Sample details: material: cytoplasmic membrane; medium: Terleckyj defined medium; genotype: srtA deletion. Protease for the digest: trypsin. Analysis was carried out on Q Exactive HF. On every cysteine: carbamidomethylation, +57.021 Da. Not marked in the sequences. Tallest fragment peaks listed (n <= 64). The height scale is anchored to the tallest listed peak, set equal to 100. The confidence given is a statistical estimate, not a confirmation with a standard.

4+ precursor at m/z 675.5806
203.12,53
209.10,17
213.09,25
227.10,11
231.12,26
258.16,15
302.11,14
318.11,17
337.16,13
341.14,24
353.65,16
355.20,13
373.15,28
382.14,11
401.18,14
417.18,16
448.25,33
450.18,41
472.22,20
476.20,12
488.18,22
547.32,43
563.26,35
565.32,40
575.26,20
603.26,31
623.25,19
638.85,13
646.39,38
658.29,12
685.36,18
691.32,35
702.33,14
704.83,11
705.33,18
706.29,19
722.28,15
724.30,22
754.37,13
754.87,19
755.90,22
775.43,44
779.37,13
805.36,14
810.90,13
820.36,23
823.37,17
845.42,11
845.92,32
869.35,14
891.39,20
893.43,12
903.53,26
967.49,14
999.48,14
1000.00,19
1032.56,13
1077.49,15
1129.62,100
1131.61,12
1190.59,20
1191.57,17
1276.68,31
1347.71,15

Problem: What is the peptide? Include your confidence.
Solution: VMADWVPDQM[Oxidation]YAFPEKEVVTATR
ID confidence: 90%

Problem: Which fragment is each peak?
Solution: y4 = 448.25, y5 = 547.32, y6 = 646.39, y7 = 775.43, y8 = 903.53, y9 = 1032.56, y10 = 1129.62, y10^2+ = 565.32, y11 = 1276.68, y11^2+ = 638.85, y12 = 1347.71, y13^2+ = 755.90, y17^2+ = 999.48, b2 = 231.12, b4 = 417.18, b5 = 603.26, b6 = 702.33, y2-H2O = 258.16, y17-CH4SO^2+ = 967.49, y20-H2O^2+ = 1190.59, a2 = 203.12, a5 = 575.26, PD internal = 213.09, PE internal = 227.10, DW internal = 302.11, MAD internal = 318.11, PDQ internal = 341.14, PEK internal = 355.20, ADW internal = 373.15, M[Oxidation]YA internal = 382.14, DWV internal = 401.18, ADWV internal = 472.22, PDQM[Oxidation] internal = 488.18, PDQM[Oxidation]YA internal = 722.28
Probable second peptide in the scan: HAQDGNTVLFSTHVLSVAEQLCDR, charge 4, m/z 675.08; its peaks: b2 = 209.10, y3 = 450.18, y4 = 563.26, y5 = 691.32, b7 = 724.30, y6 = 820.36, b8 = 823.37, y7 = 891.39